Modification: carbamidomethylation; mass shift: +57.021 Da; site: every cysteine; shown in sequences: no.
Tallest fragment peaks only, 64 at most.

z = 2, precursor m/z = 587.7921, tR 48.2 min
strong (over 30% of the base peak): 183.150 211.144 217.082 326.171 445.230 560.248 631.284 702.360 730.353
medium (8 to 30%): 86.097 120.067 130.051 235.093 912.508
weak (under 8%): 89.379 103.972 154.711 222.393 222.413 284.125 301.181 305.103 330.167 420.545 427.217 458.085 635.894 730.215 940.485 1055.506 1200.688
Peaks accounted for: none made
Assignment: unidentified
Observed mass: 1173.570 Da

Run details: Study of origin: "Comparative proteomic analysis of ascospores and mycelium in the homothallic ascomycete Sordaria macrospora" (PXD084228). Sample organism: Sordaria macrospora. Protease for the digest: trypsin. Recorded with HCD fragmentation (instrument: Q Exactive HF).